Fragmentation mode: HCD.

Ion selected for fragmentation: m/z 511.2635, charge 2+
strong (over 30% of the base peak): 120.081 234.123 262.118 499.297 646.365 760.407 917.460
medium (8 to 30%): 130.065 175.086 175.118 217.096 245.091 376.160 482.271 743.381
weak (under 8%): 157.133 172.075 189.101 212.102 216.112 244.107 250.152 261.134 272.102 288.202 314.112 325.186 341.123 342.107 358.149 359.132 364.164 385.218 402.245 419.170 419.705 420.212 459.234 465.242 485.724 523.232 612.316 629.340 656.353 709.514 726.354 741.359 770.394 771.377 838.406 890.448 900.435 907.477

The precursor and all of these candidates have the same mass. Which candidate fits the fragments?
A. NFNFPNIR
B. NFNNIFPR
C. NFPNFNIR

A, peptide NFNFPNIR.

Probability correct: 99%
Peaks accounted for:
- 175.12: y1
- 288.20: y2
- 402.25: y3
- 499.30: y4
- 250.15: y4++
- 646.37: y5
- 760.41: y6
- 907.48: y7
- 262.12: b2
- 376.16: b3
- 523.23: b4
- 385.22: y3-NH3
- 482.27: y4-NH3
- 629.34: y5-NH3
- 743.38: y6-NH3
- 890.45: y7-NH3
- 244.11: b2-H2O
- 245.09: b2-NH3
- 358.15: b3-H2O
- 359.13: b3-NH3
- 234.12: a2
- 212.10: internal PN
- 325.19: internal PNI
- 120.08: imm F